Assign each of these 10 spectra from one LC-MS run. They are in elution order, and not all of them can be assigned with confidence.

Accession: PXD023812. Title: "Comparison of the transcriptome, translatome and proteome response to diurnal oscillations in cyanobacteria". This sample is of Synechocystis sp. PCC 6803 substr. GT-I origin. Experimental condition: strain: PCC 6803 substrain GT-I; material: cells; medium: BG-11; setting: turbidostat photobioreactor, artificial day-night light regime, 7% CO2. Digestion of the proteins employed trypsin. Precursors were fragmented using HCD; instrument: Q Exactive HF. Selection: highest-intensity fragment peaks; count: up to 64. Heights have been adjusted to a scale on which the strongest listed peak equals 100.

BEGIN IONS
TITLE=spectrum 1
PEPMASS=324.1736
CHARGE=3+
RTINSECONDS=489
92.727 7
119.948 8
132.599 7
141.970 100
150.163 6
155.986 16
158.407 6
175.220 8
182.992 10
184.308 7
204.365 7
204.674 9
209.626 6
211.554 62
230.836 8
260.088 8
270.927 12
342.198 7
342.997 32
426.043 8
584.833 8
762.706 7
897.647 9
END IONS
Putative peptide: unidentified
Measured neutral mass: 969.499 Da

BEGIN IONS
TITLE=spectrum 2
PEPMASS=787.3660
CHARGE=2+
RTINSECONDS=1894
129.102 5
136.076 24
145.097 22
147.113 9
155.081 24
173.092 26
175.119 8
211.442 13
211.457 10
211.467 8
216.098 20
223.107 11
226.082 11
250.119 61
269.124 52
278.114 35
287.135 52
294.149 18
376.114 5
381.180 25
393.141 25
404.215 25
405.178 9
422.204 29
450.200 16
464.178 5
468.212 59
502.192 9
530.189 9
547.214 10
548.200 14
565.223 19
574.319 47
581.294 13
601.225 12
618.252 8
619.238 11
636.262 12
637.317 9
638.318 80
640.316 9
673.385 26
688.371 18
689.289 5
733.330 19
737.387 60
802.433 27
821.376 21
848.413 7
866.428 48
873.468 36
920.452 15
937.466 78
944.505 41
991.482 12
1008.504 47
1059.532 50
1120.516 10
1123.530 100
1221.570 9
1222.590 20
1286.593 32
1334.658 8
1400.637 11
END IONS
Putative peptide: not identified
Measured neutral mass: 1572.717 Da

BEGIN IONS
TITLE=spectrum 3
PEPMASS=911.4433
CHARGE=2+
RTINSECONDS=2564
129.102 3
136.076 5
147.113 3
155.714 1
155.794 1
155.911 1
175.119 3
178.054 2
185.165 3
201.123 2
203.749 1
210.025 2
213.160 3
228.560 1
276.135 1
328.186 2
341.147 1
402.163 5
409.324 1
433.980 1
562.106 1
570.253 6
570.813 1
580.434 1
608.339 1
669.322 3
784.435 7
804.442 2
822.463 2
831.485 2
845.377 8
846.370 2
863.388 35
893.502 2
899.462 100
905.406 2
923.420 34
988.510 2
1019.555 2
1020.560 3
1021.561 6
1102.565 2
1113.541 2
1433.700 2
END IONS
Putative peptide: unassigned
Measured neutral mass: 1820.872 Da

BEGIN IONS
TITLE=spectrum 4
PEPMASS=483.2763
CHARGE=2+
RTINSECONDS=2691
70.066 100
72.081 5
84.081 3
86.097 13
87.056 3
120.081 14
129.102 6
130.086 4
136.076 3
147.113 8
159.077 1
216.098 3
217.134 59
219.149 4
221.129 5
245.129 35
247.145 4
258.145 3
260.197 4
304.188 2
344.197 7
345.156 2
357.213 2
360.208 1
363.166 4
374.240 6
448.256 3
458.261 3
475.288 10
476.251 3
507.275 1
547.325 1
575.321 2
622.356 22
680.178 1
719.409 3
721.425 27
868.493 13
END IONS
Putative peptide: PFVFTNLK (90%)
Calculated mass: 964.5382 Da | Measured neutral mass: 964.538 Da
Peak annotations: {"imm. P": 70.066, "imm. V": 72.081, "imm. K-NH3": 84.081, "imm. L/I": 86.097, "imm. N": 87.056, "imm. F": 120.081, "y1-H2O": 129.102, "y1-NH3": 130.086, "y1": 147.113, "internal-TN": 216.098, "a2": 217.134, "internal-FV-CO": 219.149, "b2": 245.129, "internal-FV": 247.145, "y2": 260.197, "b3": 344.197, "internal-FTN-H2O": 345.156, "y3-NH3": 357.213, "internal-FTN": 363.166, "y3": 374.240, "y4-NH3": 458.261, "y4": 475.288, "internal-FTNL": 476.251, "y5": 622.356, "y6": 721.425, "y7": 868.493}

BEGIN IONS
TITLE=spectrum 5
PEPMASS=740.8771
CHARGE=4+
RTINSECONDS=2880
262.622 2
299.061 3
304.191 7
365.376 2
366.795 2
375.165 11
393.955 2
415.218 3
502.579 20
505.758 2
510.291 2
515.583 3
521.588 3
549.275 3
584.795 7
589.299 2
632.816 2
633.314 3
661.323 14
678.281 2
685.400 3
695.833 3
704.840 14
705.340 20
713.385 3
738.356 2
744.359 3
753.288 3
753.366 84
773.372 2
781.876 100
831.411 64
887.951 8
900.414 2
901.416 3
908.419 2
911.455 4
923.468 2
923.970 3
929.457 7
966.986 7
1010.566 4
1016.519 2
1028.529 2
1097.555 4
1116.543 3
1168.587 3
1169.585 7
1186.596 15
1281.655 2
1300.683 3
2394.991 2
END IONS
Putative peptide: no peptide assigned
Measured neutral mass: 2959.479 Da

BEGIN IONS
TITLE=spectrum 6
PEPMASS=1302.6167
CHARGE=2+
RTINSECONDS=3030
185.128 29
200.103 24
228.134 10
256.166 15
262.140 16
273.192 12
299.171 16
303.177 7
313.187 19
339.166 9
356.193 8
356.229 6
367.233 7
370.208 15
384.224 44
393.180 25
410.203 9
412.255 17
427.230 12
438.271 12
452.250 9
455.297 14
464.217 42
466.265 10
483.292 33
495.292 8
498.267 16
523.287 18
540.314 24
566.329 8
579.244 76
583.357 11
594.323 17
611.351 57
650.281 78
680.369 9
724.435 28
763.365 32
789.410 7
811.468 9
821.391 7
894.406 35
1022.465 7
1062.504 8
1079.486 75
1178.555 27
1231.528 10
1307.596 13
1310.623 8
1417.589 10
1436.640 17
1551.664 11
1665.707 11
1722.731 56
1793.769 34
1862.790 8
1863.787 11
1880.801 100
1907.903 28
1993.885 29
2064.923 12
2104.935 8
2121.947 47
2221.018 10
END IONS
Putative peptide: unassigned
Measured neutral mass: 2603.219 Da

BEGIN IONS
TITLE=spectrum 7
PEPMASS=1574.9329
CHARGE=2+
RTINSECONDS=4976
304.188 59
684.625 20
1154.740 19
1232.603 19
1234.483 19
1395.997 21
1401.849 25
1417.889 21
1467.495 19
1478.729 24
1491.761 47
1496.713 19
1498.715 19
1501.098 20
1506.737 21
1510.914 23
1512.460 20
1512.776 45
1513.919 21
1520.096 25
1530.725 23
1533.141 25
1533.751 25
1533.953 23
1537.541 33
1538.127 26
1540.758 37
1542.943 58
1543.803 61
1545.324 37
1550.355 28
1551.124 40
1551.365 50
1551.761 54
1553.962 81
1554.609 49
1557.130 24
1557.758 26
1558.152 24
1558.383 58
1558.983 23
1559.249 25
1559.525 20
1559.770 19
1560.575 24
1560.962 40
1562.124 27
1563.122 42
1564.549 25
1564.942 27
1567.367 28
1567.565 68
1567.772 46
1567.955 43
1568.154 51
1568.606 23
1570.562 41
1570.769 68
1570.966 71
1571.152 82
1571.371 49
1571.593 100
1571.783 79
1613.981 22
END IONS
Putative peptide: no peptide assigned
Measured neutral mass: 3147.851 Da

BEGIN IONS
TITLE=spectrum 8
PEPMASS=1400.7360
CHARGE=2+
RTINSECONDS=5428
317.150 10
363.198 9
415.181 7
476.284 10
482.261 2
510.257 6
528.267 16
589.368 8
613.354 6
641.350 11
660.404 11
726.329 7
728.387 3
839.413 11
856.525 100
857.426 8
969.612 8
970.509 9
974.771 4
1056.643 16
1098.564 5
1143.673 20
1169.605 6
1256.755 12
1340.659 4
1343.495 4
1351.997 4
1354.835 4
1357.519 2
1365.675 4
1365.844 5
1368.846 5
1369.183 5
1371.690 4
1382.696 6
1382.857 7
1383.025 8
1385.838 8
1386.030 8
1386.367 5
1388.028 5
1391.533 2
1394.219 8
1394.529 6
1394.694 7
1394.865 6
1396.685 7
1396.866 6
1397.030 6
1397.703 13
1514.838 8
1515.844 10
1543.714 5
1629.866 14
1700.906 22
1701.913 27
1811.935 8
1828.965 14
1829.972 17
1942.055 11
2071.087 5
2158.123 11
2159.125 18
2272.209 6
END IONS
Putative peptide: unknown
Measured neutral mass: 2799.457 Da

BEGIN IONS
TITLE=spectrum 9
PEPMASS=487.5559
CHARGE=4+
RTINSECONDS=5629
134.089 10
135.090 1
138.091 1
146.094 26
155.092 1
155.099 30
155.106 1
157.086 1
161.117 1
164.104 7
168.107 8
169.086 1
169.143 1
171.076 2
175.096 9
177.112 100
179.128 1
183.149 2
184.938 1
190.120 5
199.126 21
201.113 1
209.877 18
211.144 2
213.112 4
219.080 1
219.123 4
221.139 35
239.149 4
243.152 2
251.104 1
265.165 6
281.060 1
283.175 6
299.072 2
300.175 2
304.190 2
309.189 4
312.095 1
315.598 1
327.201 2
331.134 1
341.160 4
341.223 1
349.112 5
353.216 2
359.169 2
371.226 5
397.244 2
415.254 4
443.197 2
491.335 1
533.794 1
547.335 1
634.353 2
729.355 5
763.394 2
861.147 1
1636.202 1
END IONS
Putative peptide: none found
Measured neutral mass: 1946.194 Da

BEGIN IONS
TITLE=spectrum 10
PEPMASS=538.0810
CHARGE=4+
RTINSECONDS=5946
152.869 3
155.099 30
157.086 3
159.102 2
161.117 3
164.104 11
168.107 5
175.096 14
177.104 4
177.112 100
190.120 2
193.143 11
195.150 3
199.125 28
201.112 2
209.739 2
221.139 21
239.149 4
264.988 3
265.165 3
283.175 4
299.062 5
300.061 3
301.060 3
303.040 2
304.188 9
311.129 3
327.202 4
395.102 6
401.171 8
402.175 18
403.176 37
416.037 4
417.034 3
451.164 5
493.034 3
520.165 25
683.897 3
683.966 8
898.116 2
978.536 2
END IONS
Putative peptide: no confident match
Measured neutral mass: 2148.295 Da